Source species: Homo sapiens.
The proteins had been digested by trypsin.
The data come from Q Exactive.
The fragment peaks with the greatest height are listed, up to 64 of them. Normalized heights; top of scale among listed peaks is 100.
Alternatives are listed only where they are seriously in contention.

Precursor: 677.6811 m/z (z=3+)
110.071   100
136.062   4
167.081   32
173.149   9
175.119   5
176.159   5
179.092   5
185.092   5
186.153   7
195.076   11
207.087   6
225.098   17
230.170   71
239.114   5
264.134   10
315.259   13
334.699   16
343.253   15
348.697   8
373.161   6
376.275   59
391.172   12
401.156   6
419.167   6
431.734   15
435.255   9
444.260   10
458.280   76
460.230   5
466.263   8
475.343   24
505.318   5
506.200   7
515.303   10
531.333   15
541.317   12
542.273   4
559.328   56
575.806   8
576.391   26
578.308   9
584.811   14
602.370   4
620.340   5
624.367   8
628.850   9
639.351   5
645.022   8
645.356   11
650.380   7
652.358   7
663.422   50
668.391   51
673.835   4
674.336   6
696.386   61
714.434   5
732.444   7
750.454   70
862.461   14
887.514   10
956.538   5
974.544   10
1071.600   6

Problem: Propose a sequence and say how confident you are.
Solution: (+229.16)-IDTHPS(+79.97)PSHSSTVK(+229.16) (confident, 99%)

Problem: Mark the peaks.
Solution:
- immonium H, 110.07
- internal-PS-18, 167.08
- internal-PS, 185.09
- internal-SH-18, 207.09
- internal-SH, 225.10
- intact tag, 230.17
- internal-TH, 239.11
- a1, 315.26
- b1, 343.25
- b4(2+), 348.70
- y1, 376.28
- b6-98(2+), 431.73
- y6-18(2+), 435.26
- y6(2+), 444.26
- b2, 458.28
- y2, 475.34
- a3, 531.33
- b3-18, 541.32
- b3, 559.33
- y3, 576.39
- precursor-98(3+), 645.02
- precursor-98(3+)+i, 645.36
- y4, 663.42
- a4, 668.39
- b4, 696.39
- y5-18, 732.44
- y5, 750.45
- b6-98, 862.46
- y6, 887.51
- y7-18, 956.54
- y7, 974.54
- y8, 1071.60

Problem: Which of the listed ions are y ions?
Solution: y1, y2, y3, y4, y5, y6, y7 and y8.